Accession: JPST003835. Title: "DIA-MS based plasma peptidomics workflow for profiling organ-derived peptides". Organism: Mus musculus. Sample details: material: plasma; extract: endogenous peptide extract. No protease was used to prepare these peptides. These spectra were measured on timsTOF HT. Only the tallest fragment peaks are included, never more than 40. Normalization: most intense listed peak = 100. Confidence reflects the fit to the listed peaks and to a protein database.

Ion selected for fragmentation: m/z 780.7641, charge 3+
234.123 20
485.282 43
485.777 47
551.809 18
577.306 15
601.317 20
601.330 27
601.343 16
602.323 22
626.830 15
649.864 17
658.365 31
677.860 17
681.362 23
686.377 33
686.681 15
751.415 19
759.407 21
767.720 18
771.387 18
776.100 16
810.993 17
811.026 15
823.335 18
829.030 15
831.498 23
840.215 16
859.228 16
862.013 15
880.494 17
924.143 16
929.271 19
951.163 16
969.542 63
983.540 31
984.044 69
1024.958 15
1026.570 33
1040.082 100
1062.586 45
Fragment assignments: 658.37 [y6] | 759.41 [y7] | 969.54 [y9] | 485.28 [y9++] | 1026.57 [y10] | 862.01 [y16++] | 983.54 [y18++] | 1040.08 [y19++] | 601.32 [b10++] | 686.38 [b12++] | 984.04 [b17++] | 677.86 [b12-NH3++] | 234.12 [a2]
Candidate: NFIDQTRVLNLGPITRQGVQA
P(correct): 90%
Modifications: none
Formula: C102H170N32O31
Calculated monoisotopic mass: 2339.2710 Da
Explained intensity: 48%
Backbone bonds with an ion: 9 of 20
Source protein: Uromodulin (Umod, Q91X17)
Organism: Mus musculus
Measured neutral mass: 2339.270 Da